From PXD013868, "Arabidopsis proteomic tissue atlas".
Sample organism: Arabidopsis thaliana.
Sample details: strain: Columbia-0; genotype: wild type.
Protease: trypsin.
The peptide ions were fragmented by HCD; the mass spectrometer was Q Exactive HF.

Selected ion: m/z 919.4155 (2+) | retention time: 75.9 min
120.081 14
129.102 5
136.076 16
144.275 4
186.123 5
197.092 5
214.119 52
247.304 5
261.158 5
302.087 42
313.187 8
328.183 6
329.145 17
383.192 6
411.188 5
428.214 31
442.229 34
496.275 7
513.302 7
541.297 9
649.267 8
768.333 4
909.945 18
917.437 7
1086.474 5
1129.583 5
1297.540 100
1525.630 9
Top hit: VNVDLPNGADSDDFTMK
How sure: probable
Modifications: none
Molecular formula: C77H120N20O30S
Error: -1.9 ppm
Share of listed intensity explained: 71%
Backbone bonds with an ion: 4 of 16
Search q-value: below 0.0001
Stretches of unproven order: V1-N2, P6-K17
Interpreted peaks: 120.081: immonium F | 129.102: y1-H2O | 186.123: a2 | 197.092: b2-NH3 | 214.119: b2 | 313.187: b3 | 329.145: internal-NVD | 411.188: b4-NH3 | 428.214: b4 | 442.229: internal-NVDL | 513.302: a5 | 541.297: b5 | 649.267: y12^2 | 1297.540: y12 | 1525.630: y14